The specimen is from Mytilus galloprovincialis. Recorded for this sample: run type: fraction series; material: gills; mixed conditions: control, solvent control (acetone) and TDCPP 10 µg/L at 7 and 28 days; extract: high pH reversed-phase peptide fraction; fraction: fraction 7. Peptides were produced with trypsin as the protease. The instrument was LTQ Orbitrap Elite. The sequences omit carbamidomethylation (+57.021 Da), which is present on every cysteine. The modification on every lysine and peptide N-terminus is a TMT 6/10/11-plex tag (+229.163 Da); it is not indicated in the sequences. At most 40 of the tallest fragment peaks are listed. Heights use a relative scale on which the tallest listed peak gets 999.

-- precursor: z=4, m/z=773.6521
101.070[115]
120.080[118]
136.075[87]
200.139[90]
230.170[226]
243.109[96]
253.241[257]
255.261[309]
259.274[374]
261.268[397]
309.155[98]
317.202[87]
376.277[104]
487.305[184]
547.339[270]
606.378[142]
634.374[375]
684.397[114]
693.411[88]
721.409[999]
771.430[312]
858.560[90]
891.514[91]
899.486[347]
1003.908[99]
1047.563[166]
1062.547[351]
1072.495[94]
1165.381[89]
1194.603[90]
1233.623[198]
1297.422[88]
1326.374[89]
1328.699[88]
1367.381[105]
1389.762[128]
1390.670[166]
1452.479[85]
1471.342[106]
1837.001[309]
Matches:
* SIGFSPTQADLQNIAQEYGASHGNK	very strong
Mods: only the fixed ones
Formula: C129[13C]8H213N35[15N]2O44
Calculated monoisotopic mass: 3090.5776 Da
Intensity explained: 61%
Cleavages seen: 13 of 24
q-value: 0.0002
Peak assignments:
101.070[115] "imm(Q)"
120.080[118] "imm(F)"
136.075[87] "imm(Y)"
200.139[90] "unassigned"
230.170[226] "cleaved tag"
243.109[96] "QN internal"
253.241[257] "unassigned"
255.261[309] "unassigned"
259.274[374] "unassigned"
261.268[397] "unassigned"
309.155[98] "unassigned"
317.202[87] "b1"
376.277[104] "y1"
487.305[184] "b3"
547.339[270] "y3"
606.378[142] "a4"
634.374[375] "b4"
684.397[114] "y4"
693.411[88] "a5"
721.409[999] "b5"
771.430[312] "y5"
858.560[90] "unassigned"
891.514[91] "unassigned"
899.486[347] "y7"
1003.908[99] "unassigned"
1047.563[166] "b8"
1062.547[351] "y8"
1072.495[94] "unassigned"
1165.381[89] "unassigned"
1194.603[90] "unassigned"
1233.623[198] "b10"
1297.422[88] "unassigned"
1326.374[89] "unassigned"
1328.699[88] "b11-H2O"
1367.381[105] "unassigned"
1389.762[128] "unassigned"
1390.670[166] "y11"
1452.479[85] "unassigned"
1471.342[106] "unassigned"
1837.001[309] "unassigned"